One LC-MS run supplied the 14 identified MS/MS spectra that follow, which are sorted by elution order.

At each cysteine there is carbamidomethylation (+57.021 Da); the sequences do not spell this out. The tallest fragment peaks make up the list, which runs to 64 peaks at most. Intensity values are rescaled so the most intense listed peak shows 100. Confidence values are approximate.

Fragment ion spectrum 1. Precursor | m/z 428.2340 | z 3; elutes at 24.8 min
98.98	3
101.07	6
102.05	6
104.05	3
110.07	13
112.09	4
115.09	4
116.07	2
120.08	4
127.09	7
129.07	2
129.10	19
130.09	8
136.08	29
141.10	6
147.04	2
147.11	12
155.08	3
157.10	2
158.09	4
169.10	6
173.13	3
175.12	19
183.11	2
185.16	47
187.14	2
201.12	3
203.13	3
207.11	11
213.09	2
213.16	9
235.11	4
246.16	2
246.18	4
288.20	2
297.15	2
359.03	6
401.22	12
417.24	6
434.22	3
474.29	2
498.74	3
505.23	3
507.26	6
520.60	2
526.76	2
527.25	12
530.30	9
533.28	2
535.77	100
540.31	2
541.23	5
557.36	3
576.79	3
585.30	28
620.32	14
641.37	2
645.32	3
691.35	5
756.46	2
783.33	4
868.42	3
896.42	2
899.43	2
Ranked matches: {"LVGPDRDQNIR": 0.99}
Formula: C53H91N19O18
Monoisotopic mass: 1281.6789 Da
Precursor mass error: +1.0 ppm
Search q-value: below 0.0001
Precursor neutral mass: 1281.680 Da
Explained peaks: immonium Q 101.07; immonium R-NH3 112.09; int. GP-CO 127.09; int. VG-CO 129.10; int. GP 155.08; int. VG 157.10; y1-NH3 158.09; y1 175.12; a2 185.16; int. PD 213.09; b2 213.16; y2 288.20; y6²⁺ 401.22; y8-NH3²⁺ 498.74; y8²⁺ 507.26; y9-H2O²⁺ 526.76; y9-NH3²⁺ 527.25; y4 530.30; y9²⁺ 535.77; y10-NH3²⁺ 576.79; y10²⁺ 585.30; y5 645.32; y7-NH3 899.43
Another precursor seems to contribute: YASVCVR, charge 2, m/z 427.71; its peaks: b2 235.11; y3 434.22; y4 533.28; y5 620.32; y6 691.35

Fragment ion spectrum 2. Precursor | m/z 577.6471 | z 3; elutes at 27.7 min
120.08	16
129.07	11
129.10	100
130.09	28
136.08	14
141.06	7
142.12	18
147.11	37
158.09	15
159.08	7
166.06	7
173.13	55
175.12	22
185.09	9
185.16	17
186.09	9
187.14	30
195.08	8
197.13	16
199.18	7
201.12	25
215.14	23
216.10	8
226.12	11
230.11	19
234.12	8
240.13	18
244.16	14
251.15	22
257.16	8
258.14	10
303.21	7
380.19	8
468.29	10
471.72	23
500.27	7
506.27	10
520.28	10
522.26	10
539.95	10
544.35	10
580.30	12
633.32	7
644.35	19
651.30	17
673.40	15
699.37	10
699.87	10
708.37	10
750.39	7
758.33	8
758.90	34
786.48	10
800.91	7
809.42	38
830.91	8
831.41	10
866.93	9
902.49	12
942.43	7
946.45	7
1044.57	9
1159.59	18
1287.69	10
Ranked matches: {"ITTQKDEEIERLQK": 0.99}
Formula: C73H127N21O27
Monoisotopic mass: 1729.9210 Da
Precursor mass error: -0.9 ppm
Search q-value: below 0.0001
Precursor neutral mass: 1729.919 Da
Explained peaks: y1-H2O 129.10; y1-NH3 130.09; y1 147.11; a2 187.14; b2-H2O 197.13; b2 215.14; y2-H2O 257.16; y2-NH3 258.14; y12³⁺ 506.27; y13³⁺ 539.95; y4 544.35; y9²⁺ 580.30; y10²⁺ 644.35; y5 673.40; y11-H2O²⁺ 699.37; y11-NH3²⁺ 699.87; y11²⁺ 708.37; y12-NH3²⁺ 750.39; y12²⁺ 758.90; y6 786.48; y13-NH3²⁺ 800.91; y13²⁺ 809.42; y8 1044.57; y9 1159.59; y10 1287.69

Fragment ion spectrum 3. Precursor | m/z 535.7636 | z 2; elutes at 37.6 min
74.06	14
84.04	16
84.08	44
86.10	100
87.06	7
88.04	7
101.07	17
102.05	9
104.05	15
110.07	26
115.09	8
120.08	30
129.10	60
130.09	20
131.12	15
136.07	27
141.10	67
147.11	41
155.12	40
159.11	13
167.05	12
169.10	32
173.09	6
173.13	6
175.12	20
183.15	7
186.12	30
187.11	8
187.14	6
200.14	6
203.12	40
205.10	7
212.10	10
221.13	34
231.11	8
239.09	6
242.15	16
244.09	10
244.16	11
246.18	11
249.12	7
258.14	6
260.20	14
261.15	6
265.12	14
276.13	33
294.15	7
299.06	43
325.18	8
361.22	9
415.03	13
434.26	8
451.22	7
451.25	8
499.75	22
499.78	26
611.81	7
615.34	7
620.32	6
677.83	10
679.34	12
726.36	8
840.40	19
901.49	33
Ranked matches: {"VMNYESSIK": 0.99}
Formula: C46H75N11O16S
Monoisotopic mass: 1069.5114 Da
Precursor mass error: +1.2 ppm
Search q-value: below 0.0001
Precursor neutral mass: 1069.513 Da
Explained peaks: immonium E-H2O 84.04; immonium K-NH3 84.08; immonium L/I 86.10; immonium N 87.06; immonium E 102.05; immonium M 104.05; y1-H2O 129.10; y1-NH3 130.09; immonium Y 136.07; y1 147.11; a2 203.12; b2 231.11; y2 260.20; y4 434.26; y6 726.36; y7 840.40

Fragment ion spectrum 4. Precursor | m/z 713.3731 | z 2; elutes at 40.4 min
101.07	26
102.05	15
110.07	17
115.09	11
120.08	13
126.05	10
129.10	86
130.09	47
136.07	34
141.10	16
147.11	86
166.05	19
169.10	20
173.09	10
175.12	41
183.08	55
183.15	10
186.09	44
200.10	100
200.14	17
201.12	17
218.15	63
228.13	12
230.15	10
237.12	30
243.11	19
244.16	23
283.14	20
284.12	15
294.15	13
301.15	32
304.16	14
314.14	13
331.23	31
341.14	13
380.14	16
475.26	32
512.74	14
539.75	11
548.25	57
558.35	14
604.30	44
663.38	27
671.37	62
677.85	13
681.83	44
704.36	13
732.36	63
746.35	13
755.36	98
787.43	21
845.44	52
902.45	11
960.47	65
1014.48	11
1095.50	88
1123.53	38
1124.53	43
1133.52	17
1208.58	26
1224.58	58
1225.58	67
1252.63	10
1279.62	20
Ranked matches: {"APLSRDDPAGDLAK": 0.90}
Formula: C60H100N18O22
Monoisotopic mass: 1424.7260 Da
Precursor mass error: +4.0 ppm
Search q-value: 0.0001
Precursor neutral mass: 1424.732 Da
Explained peaks: y1-H2O 129.10; y1-NH3 130.09; a2 141.10; y1 147.11; b2 169.10; y2-H2O 200.14; y2-NH3 201.12; y2 218.15; int. DPA 284.12; y3 331.23; int. DPAG 341.14; b11²⁺ 548.25; y7 671.37; y13²⁺ 677.85; p-H2O²⁺ 704.36; b7 755.36; b11 1095.50; b12 1208.58; b13 1279.62
Another precursor seems to contribute: AQTYDLQESNVR, charge 2, m/z 712.34; its peaks: y1 175.12; b2 200.10; b3 301.15; y4 475.26; y5 604.30; y6 732.36; y7 845.44; y8 960.47; y9 1123.53; y10 1224.58

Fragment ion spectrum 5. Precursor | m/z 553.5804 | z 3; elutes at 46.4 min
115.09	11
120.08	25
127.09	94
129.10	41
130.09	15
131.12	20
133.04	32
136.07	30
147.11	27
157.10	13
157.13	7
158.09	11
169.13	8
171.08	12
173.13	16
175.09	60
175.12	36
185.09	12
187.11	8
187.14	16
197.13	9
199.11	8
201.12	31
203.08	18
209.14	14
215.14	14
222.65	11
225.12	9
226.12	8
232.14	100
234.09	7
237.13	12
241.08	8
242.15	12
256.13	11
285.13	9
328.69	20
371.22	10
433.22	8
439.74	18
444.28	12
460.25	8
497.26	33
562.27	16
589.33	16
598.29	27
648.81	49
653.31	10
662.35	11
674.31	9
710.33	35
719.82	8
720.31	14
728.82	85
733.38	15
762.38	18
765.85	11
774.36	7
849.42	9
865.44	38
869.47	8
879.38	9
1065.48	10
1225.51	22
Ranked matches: {"AMCTSDDRYVLDGR": 0.99}
Formula: C66H107N21O25S2
Monoisotopic mass: 1657.7188 Da
Precursor mass error: +0.3 ppm
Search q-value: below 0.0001
Precursor neutral mass: 1657.719 Da
Explained peaks: immonium C(cam) 133.04; immonium Y 136.07; y1-NH3 158.09; a2 175.09; y1 175.12; b2 203.08; y2 232.14; y7²⁺ 439.74; y4 460.25; y8²⁺ 497.26; y10²⁺ 598.29; y11²⁺ 648.81; y12-H2O²⁺ 719.82; y12-NH3²⁺ 720.31; y12²⁺ 728.82

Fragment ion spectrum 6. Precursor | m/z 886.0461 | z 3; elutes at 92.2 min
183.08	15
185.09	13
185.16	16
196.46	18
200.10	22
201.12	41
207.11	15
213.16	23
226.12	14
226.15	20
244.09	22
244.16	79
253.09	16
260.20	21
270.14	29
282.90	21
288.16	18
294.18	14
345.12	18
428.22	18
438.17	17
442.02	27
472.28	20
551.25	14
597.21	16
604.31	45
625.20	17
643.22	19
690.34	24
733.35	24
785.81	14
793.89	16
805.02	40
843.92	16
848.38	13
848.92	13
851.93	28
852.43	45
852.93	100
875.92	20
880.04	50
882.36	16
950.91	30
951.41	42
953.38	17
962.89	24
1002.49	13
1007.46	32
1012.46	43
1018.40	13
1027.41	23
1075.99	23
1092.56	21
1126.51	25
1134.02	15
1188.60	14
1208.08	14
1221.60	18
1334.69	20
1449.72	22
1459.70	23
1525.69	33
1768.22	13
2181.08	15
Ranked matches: {"EDCTHINFRGDYWNDEPCSLK": 0.90}
Formula: C113H162N32O39S2
Monoisotopic mass: 2655.1118 Da
Precursor mass error: +1.7 ppm
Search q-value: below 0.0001
Precursor neutral mass: 2655.116 Da
Explained peaks: y2 260.20; int. PCS 345.12; y5 604.31; b5-H2O 625.20; b5 643.22; y6 733.35; y7 848.38; p-H2O³⁺ 880.04; y15²⁺ 950.91; y15²⁺ 13C 951.41; b15-H2O²⁺ 953.38; y16²⁺ 1007.46; b16-NH3²⁺ 1018.40; y17²⁺ 1075.99; y18²⁺ 1126.51

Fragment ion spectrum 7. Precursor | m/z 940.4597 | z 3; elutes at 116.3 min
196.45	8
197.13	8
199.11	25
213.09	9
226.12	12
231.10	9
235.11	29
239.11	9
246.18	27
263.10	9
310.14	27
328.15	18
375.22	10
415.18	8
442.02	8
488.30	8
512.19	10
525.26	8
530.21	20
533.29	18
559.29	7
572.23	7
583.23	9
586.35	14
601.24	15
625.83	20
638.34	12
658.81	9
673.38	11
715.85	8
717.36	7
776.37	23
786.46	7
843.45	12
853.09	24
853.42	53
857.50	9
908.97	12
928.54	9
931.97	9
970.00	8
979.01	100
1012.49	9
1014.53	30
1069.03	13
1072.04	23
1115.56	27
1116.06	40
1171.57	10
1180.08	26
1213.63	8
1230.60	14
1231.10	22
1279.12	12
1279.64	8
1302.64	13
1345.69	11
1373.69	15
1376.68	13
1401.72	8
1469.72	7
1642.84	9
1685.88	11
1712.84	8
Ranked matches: {"DFPTESDAPSSPVIYPRDEVELEVK": 0.99}
Formula: C125H191N29O45
Monoisotopic mass: 2818.3549 Da
Precursor mass error: +0.8 ppm
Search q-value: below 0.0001
Precursor neutral mass: 2818.357 Da
Explained peaks: a2 235.11; y2 246.18; b2 263.10; int. PTE-H2O 310.14; int. PTE 328.15; y3 375.22; int. PTES 415.18; y4 488.30; int. PTESD 530.21; b5-H2O 572.23; int. PTESDA 601.24; y14²⁺ 843.45; y23³⁺ 853.09; y23³⁺ 13C 853.42; y17-H2O²⁺ 970.00; y17²⁺ 979.01; y18²⁺ 1014.53; y19²⁺ 1072.04; y20²⁺ 1115.56; y20²⁺ 13C 1116.06; y21-NH3²⁺ 1171.57; y21²⁺ 1180.08; y10 1213.63; y22²⁺ 1230.60; y22²⁺ 13C 1231.10; y23²⁺ 1279.12; y11 1376.68; y14 1685.88

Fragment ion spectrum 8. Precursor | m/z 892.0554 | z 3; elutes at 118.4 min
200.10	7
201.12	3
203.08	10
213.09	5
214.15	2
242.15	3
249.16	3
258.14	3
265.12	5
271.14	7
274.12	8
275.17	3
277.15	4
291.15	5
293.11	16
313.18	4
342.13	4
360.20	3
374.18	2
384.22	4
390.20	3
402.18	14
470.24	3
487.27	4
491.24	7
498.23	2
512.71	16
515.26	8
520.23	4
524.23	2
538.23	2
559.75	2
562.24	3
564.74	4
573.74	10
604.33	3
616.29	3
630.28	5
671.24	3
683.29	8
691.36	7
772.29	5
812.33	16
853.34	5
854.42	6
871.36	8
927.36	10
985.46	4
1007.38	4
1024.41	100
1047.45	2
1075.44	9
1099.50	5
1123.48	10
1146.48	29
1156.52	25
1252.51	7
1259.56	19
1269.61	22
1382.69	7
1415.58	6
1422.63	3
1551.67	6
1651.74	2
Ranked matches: {"TGEDMHTVGFAIYEVPDEYCGQR": 0.99}
Formula: C115H168N30O40S2
Monoisotopic mass: 2673.1476 Da
Precursor mass error: -1.2 ppm
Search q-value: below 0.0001
Precursor neutral mass: 2673.144 Da
Explained peaks: int. TV 201.12; int. PD 213.09; int. IY-CO 249.16; int. TVG 258.14; int. YE-CO 265.12; int. IY 277.15; int. YE 293.11; int. PDE 342.13; y3 360.20; y8²⁺ 512.71; y4 520.23; b10²⁺ 538.23; y9²⁺ 562.24; b11-H2O²⁺ 564.74; b11²⁺ 573.74; b12²⁺ 630.28; b6 671.24; y5 683.29; b7 772.29; y6 812.33; b8-H2O 853.34; b8 871.36; y7 927.36; y8-NH3 1007.38; y8 1024.41; a10 1047.45; b10 1075.44; y9 1123.48; b11 1146.48; y10 1252.51; b12 1259.56; y11 1415.58; b13 1422.63; b14 1551.67

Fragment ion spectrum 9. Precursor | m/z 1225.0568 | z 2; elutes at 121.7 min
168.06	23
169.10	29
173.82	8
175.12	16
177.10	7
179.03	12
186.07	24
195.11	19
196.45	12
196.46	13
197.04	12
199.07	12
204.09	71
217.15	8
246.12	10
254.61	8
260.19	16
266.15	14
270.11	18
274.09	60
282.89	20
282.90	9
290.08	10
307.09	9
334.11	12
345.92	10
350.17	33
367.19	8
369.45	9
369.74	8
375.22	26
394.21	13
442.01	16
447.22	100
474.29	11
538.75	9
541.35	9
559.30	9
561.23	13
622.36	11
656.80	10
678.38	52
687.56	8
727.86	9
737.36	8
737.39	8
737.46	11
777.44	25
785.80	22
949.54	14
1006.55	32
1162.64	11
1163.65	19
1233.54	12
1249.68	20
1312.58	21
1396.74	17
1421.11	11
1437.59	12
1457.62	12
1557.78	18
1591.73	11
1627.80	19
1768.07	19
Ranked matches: {"TTCESGEQCFSGVGTAVGFVDIK": 0.90}
Formula: C103H161N27O38S2
Monoisotopic mass: 2448.0937 Da
Precursor mass error: +2.2 ppm
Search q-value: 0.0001
Precursor neutral mass: 2448.099 Da
Explained peaks: y2 260.19; y3 375.22; y4 474.29; y6 678.38; y7 777.44; y9 949.54; y10 1006.55; y12 1162.64; y13 1249.68; y14 1396.74

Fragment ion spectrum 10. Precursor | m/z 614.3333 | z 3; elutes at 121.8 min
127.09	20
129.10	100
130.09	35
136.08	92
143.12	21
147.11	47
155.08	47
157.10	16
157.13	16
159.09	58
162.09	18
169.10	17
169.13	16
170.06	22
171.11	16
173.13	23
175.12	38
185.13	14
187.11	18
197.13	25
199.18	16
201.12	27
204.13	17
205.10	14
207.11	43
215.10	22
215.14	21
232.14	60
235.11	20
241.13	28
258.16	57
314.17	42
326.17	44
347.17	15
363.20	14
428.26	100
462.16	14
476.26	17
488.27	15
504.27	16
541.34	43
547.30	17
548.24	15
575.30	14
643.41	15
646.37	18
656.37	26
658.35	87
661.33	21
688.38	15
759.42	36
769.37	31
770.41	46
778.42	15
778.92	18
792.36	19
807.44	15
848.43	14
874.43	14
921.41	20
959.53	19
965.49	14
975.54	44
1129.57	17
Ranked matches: {"RLCGQPGLTVALAELDK": 0.90}
Formula: C79H137N23O25S
Monoisotopic mass: 1839.9877 Da
Precursor mass error: -5.2 ppm
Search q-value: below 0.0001
Precursor neutral mass: 1839.978 Da
Explained peaks: b2-NH3²⁺ 127.09; y1-H2O 129.10; y1-NH3 130.09; y1 147.11; y4 504.27; y5 575.30; y6 688.38; y7 759.42; b7 769.37; y9 959.53; b9-H2O 965.49

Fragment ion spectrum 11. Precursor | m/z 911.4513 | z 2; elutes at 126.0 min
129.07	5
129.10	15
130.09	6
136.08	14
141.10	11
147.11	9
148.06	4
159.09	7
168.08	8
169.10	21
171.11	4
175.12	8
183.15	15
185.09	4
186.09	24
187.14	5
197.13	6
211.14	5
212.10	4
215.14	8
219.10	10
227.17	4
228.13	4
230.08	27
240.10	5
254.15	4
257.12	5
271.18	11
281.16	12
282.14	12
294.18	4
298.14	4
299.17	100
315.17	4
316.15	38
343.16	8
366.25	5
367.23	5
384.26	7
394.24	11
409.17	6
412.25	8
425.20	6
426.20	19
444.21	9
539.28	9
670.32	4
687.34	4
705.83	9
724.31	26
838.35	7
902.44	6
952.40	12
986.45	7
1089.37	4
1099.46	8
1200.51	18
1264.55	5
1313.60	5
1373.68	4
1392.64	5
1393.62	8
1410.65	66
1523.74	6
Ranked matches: {"QGLLPLTFNNPSDYDK": 0.99}
Formula: C82H124N20O27
Monoisotopic mass: 1820.8945 Da
Precursor mass error: -3.5 ppm
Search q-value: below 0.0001
Precursor neutral mass: 1820.888 Da
Explained peaks: y1-H2O 129.10; y1-NH3 130.09; immonium Y 136.08; y1 147.11; b2-H2O 168.08; int. GL 171.11; int. LP-CO 183.15; int. PS 185.09; b2 186.09; int. LT-CO 187.14; int. LT-H2O 197.13; int. LP 211.14; int. NP 212.10; int. LT 215.14; int. LL 227.17; a3 271.18; b3-H2O 281.16; b3-NH3 282.14; b3 299.17; a4 384.26; b4-H2O 394.24; b4 412.25; y3 425.20; int. PLTFNN 687.34; y12²⁺ 705.83; y6 724.31; y7 838.35; p-H2O²⁺ 902.44; y8 952.40; y9 1099.46; y10 1200.51; y11 1313.60; y12-H2O 1392.64; y12-NH3 1393.62; y12 1410.65; y13 1523.74

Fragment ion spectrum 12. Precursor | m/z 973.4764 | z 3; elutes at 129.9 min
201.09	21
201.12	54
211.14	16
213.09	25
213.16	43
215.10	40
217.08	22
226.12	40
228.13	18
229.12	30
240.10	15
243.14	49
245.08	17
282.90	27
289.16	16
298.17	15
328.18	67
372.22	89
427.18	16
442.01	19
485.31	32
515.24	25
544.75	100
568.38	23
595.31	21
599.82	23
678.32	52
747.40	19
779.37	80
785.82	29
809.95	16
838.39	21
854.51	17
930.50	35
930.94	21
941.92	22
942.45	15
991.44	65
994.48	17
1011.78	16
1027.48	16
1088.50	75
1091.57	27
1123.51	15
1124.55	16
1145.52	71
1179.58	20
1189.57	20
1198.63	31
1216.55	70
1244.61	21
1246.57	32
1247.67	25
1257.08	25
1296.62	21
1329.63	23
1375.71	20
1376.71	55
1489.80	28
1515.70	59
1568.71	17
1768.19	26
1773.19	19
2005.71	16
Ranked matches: {"VDLVDENFTELKGEIAGPPDTPYEGGR": 0.99}
Formula: C128H196N32O46
Monoisotopic mass: 2917.3981 Da
Precursor mass error: +3.2 ppm
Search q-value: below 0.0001
Precursor neutral mass: 2917.407 Da
Explained peaks: b2 215.10; int. AGP 226.12; y3 289.16; b3 328.18; y10²⁺ 544.75; y6 678.32; y7 779.37; y9 991.44; y10 1088.50; y21²⁺ 1124.55; y11 1145.52; y12 1216.55; y23²⁺ 1246.57; y13 1329.63; y15 1515.70

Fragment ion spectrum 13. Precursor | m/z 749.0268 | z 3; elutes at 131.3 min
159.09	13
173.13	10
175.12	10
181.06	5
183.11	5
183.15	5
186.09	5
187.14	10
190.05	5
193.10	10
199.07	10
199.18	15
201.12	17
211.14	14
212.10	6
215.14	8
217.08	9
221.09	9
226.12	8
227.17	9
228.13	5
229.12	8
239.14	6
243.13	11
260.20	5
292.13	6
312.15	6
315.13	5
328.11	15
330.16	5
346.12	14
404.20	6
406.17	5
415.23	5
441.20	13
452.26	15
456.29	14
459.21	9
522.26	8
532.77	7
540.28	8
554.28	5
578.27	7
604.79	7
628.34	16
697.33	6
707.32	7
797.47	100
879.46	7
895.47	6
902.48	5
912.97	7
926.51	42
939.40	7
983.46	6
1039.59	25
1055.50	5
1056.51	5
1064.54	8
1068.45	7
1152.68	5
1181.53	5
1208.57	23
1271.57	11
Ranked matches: {"HTTLSPLENAIETMESTNEK": 0.90}
Formula: C93H153N25O37S
Monoisotopic mass: 2244.0580 Da
Precursor mass error: +0.3 ppm
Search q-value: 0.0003
Precursor neutral mass: 2244.059 Da
Explained peaks: b5-H2O 522.26; b10²⁺ 532.77; b5 540.28; y5 578.27; y6 707.32; b8 879.46; y8 939.40; b10 1064.54; y9 1068.45; y10 1181.53

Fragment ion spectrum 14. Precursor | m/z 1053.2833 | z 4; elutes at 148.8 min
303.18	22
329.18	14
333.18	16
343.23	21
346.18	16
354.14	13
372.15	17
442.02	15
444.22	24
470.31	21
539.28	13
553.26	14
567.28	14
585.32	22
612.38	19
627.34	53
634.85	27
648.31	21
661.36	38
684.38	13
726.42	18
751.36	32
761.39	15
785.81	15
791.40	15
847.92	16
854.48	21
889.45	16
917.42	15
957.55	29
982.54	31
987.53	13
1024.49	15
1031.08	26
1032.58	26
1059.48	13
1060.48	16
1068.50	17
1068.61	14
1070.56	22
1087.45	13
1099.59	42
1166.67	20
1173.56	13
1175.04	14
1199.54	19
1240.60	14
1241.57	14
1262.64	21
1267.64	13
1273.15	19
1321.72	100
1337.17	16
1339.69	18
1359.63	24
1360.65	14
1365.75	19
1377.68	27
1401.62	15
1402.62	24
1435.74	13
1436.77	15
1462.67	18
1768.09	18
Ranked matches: {"QVTNLAPFAQVVVYTVMPSGETVADSQDYPIQLCLNNK": 0.85}
Formula: C186H293N47O60S2
Monoisotopic mass: 4209.0762 Da
Precursor mass error: +6.6 ppm
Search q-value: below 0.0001
Precursor neutral mass: 4209.104 Da
Explained peaks: b3 329.18; int. PFAQ 444.22; b5-NH3 539.28; b6 627.34; y5 648.31; y6 761.39; y7 889.45; b10 1070.56; y9 1099.59; y21²⁺ 1175.04; y10 1262.64; y11-NH3 1360.65; y11 1377.68; y26-H2O²⁺ 1462.67

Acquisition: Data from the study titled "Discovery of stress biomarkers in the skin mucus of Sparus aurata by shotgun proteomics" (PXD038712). Sample: Sparus aurata. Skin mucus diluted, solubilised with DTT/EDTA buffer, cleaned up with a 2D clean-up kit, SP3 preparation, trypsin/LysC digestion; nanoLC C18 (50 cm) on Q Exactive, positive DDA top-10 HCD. Digestion protease: trypsin. Instrument | Q Exactive.